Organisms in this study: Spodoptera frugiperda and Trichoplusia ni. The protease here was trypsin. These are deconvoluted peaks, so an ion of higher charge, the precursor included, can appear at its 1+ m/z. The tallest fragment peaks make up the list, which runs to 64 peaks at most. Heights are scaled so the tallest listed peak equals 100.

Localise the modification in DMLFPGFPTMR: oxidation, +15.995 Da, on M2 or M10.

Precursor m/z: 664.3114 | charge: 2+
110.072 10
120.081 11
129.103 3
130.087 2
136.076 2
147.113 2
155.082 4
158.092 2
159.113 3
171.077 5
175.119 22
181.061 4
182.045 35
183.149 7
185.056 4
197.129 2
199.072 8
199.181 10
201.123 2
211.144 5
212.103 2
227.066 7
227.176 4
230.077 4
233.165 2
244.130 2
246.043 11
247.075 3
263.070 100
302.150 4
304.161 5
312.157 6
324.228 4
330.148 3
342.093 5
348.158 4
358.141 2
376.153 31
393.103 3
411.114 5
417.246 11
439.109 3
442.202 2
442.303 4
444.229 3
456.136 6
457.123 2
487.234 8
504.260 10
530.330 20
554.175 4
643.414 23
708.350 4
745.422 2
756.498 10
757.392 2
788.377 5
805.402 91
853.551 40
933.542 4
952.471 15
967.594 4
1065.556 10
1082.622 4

Checked against b2 at 263.070, b3 at 376.153 and y7 at 805.402: M2 fits, no fit for M10. M2 is the site: DM[Oxidation]LFPGFPTMR.

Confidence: confident, 99%
Matched peaks: 120.08: F immonium, 155.08: internal PG, 158.09: y1-NH3, 175.12: y1, 199.07: b2-CH4SO, 263.07: b2, 302.15: internal FPG, 312.16: b3-CH4SO, 330.15: internal PTM, 348.16: a3, 358.14: b3-H2O, 376.15: b3, 487.23: y4-NH3, 504.26: y4, 708.35: y6, 788.38: y7-NH3, 805.40: y7, 952.47: y8, 1065.56: y9